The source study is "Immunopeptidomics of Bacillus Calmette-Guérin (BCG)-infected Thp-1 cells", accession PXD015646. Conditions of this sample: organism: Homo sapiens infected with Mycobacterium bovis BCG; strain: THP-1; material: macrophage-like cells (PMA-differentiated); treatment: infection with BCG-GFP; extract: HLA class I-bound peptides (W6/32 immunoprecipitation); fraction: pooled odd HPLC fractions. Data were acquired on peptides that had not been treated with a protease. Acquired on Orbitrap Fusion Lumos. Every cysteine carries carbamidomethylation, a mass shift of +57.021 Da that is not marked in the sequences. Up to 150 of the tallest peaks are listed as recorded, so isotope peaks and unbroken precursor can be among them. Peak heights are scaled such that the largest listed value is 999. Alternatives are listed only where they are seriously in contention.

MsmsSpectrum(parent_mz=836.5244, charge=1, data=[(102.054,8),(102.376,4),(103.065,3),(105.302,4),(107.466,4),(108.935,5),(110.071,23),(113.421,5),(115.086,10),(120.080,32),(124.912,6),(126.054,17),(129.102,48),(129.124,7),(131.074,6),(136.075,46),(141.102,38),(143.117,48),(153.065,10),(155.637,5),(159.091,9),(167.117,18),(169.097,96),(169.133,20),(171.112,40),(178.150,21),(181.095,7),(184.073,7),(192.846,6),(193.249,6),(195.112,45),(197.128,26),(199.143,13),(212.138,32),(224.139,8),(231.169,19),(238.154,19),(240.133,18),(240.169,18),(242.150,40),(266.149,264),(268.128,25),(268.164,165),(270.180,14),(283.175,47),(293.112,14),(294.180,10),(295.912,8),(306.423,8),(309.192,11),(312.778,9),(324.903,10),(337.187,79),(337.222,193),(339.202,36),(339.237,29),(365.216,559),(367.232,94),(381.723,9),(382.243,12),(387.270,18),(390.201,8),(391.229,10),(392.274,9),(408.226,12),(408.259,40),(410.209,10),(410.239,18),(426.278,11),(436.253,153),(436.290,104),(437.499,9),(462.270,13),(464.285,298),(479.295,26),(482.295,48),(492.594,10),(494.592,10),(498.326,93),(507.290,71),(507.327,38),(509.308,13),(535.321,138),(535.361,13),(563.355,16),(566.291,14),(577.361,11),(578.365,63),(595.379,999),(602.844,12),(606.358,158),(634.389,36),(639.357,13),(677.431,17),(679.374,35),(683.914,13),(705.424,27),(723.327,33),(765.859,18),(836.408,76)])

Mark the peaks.
231.17 → y2
498.33 → y5
595.38 → y6
171.11 → b2
242.15 → b3
339.20 → b4
436.25 → b5
507.29 → b6
606.36 → b7
705.42 → b8
143.12 → a2
408.26 → a5
479.30 → a6
578.37 → a7
677.43 → a8
240.13 → int AAP
266.15 → int APP
268.16 → int PAV
270.18 → int AVV
337.19 → int AAPP
365.22 → int PPAV
367.23 → int PAVV
464.29 → int PPAVV

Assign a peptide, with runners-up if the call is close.
VAAPPAVVL (0.99)

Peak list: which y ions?
y2, y5 and y6.

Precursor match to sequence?
From the calculated m/z, 836.5240, an error of +0.5 ppm follows.

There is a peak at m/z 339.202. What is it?
The ion b4 accounts for m/z 339.202: the first 4 residues (VAAP), charge 1+.